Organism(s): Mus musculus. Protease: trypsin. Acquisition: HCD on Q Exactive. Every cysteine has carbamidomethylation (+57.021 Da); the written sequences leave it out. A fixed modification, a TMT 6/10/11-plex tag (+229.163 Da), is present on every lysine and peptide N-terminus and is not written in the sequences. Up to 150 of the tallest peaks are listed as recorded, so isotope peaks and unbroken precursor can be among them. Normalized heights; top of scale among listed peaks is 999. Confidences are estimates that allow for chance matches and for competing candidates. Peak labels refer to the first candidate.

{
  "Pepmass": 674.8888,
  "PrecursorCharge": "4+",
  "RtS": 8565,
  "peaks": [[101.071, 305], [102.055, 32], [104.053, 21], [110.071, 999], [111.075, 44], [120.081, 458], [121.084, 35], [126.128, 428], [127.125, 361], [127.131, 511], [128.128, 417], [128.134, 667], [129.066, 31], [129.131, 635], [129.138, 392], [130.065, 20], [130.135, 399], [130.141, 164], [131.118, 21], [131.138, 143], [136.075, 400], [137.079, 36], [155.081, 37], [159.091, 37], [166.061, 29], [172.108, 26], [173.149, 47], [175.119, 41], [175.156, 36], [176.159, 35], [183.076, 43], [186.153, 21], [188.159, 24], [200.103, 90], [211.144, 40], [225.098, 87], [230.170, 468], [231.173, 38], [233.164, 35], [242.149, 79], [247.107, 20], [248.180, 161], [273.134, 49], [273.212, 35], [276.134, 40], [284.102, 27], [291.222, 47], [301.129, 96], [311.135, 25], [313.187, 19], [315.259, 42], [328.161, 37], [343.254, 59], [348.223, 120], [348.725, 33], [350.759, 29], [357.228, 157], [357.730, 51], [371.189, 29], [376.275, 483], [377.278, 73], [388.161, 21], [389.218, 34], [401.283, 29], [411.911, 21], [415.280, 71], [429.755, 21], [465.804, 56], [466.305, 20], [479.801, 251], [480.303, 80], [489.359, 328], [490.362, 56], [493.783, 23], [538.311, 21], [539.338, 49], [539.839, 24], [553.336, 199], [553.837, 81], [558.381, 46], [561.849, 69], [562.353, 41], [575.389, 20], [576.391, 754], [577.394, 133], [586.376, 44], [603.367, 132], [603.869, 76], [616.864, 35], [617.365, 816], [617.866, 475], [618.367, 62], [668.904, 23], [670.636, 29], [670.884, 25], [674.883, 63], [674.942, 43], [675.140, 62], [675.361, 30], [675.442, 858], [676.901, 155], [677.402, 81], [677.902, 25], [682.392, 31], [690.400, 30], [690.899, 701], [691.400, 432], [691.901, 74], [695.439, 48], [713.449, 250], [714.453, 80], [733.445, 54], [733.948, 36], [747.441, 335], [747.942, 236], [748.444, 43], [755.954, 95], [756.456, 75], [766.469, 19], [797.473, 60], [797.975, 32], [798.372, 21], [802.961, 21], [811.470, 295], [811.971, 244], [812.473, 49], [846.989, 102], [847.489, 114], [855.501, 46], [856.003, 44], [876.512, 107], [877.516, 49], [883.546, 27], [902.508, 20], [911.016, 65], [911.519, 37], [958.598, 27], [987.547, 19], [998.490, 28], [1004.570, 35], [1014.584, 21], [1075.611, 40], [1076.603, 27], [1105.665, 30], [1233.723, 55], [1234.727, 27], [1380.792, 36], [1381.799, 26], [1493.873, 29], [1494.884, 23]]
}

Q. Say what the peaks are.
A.
- imm(Q), 101.071
- imm(E), 102.055
- imm(H), 110.071
- imm(H) isotope, 111.075
- imm(F), 120.081
- imm(F) isotope, 121.084
- reporter ion, 126.128
- reporter ion, 127.125
- reporter ion, 127.131
- reporter ion, 128.128
- reporter ion, 128.134
- reporter ion, 129.131
- reporter ion, 129.138
- reporter ion, 130.135
- reporter ion, 130.141
- reporter ion, 131.138
- imm(Y), 136.075
- imm(Y) isotope, 137.079
- internal-QA-CO, 172.108
- internal-QA, 200.103
- internal-HS, 225.098
- intact tag, 230.170
- intact tag isotope, 231.173
- internal-LQ, 242.149
- internal-YH-CO, 273.134
- internal-FQ, 276.134
- internal-YH, 301.129
- internal-LQA, 313.187
- a1, 315.259
- internal-QAQ, 328.161
- b1, 343.254
- y4-H2O^2, 348.223
- y4-H2O^2 isotope, 348.725
- b2^2, 350.759
- y4^2, 357.228
- y4^2 isotope, 357.730
- y1, 376.275
- y1 isotope, 377.278
- internal-YHS, 388.161
- internal-QFL, 389.218
- b3^2, 415.280
- y5-H2O^2, 429.755
- b4^2, 479.801
- b4^2 isotope, 480.303
- y2, 489.359
- y2 isotope, 490.362
- y6-H2O^2, 493.783
- y7^2, 538.311
- b5^2, 553.336
- b5^2 isotope, 553.837
- y3-H2O, 558.381
- y3, 576.391
- y3 isotope, 577.394
- b6^2, 617.365
- b6^2 isotope, 617.866
- b6^2 2nd isotope, 618.367
- prec-NH3^4, 670.636
- prec-NH3^4 isotope, 670.884
- b7-NH3^2, 682.392
- b7^2, 690.899
- b7^2 isotope, 691.400
- b7^2 2nd isotope, 691.901
- y4-H2O, 695.439
- y4, 713.449
- y4 isotope, 714.453
- b8^2, 747.441
- b8^2 isotope, 747.942
- b8^2 2nd isotope, 748.444
- b9-NH3^2, 802.961
- b9^2, 811.470
- b9^2 isotope, 811.971
- b9^2 2nd isotope, 812.473
- b10^2, 846.989
- b10^2 isotope, 847.489
- y5, 876.512
- y5 isotope, 877.516
- b11-NH3^2, 902.508
- b11^2, 911.016
- b11^2 isotope, 911.519
- b4, 958.598
- y6-NH3, 987.547
- y6, 1004.570
- y7, 1075.611
- b5, 1105.665
- b6, 1233.723
- b6 isotope, 1234.727
- b7, 1380.792
- b7 isotope, 1381.799
- b8, 1493.873
- b8 isotope, 1494.884

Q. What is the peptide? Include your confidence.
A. IKEEFQFLQAQYHSLK, probability 0.99

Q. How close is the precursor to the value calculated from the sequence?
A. Referenced to the computed m/z of 674.8899, the error is -1.7 ppm.

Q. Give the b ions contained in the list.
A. b1, b2, b3, b4, b5, b6, b7, b8, b9, b10 and b11.